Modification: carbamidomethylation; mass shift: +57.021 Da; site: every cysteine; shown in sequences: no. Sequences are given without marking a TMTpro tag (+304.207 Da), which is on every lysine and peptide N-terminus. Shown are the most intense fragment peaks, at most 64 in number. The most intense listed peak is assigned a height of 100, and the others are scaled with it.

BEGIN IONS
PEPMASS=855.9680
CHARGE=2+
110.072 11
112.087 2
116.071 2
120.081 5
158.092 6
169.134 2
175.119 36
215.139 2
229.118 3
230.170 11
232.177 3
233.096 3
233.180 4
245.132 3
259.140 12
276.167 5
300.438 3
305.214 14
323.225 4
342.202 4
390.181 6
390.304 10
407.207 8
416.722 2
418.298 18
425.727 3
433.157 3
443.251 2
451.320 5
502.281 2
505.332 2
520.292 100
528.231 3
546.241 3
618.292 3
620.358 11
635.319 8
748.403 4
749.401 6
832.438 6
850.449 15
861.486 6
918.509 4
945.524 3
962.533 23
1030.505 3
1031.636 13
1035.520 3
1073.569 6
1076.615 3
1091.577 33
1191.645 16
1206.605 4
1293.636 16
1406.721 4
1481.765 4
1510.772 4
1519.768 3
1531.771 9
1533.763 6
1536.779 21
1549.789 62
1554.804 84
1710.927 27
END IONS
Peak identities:
mz,ion
175.119,y1
276.167,y2
407.207,y3
520.292,y4
635.319,y5
748.403,y6
861.486,y7
962.533,y8
1091.577,y9
1206.605,y10
1293.636,y11
418.298,b1
505.332,b2
620.358,b3
749.401,b4
850.449,b5
1076.615,b7
1191.645,b8
158.092,y1-NH3
259.140,y2-NH3
390.181,y3-NH3
502.281,y4-H2O
618.292,y5-NH3
1073.569,y9-H2O
832.438,b5-H2O
945.524,b6-H2O
390.304,a1
1710.927,p
215.139,internal TL
229.118,internal ID
233.096,internal MT
245.132,internal IM
342.202,internal LID
433.157,internal SDET
443.251,internal TLID
112.087,imm R-NH3
305.214,tag ion
Call: LSDETLIDIMTR (confidence 0.99)
PTMs: only the fixed ones; Molecular formula: C67[13C]7H128N16[15N]2O25S; Calculated mass: 1709.9194 Da; Share of listed intensity explained: 61%; Bond coverage: 11 of 11; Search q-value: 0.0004; Residues whose order the peaks leave open: none

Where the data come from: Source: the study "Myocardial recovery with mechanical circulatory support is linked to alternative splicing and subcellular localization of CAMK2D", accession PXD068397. The material is from Homo sapiens. Digestion enzyme: trypsin. Instrument | Q Exactive HF-X. Multiply charged fragments may be listed at their singly charged m/z, since the data were charge-deconvoluted.